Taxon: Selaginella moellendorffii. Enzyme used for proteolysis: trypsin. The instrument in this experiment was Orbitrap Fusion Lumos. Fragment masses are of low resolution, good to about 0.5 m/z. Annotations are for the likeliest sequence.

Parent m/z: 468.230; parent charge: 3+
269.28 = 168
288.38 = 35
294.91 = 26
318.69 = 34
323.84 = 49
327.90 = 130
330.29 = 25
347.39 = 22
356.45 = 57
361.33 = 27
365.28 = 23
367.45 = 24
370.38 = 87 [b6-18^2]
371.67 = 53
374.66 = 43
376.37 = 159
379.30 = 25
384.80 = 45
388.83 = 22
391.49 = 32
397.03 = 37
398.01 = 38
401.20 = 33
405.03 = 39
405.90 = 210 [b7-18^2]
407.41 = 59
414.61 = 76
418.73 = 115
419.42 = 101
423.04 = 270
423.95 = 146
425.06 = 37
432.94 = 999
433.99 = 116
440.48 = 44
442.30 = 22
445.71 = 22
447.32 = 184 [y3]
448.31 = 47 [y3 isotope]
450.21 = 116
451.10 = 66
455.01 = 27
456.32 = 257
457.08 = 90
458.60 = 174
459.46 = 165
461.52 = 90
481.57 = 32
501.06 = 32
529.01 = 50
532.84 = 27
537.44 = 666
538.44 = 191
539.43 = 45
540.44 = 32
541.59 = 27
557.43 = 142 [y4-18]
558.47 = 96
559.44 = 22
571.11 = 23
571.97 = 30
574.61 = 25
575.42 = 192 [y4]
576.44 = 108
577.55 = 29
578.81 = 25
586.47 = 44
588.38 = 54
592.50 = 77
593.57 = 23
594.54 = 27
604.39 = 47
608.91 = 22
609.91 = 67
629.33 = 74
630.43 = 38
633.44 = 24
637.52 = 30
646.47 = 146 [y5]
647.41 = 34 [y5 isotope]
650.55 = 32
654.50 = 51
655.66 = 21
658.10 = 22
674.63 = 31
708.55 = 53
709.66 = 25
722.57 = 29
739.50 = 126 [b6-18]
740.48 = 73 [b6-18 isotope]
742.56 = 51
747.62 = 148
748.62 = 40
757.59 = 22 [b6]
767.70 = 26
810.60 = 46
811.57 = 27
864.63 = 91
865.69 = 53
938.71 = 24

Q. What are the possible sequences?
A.
1) ELHETFAQWNK: 0.95

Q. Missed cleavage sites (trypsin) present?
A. Zero missed sites.

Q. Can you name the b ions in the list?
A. b6.

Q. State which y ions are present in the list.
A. y3, y4 and y5.

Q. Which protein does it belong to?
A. 6-phosphogluconate dehydrogenase, decarboxylating (SELMODRAFT_168478, D8R545), residues 222 to 232.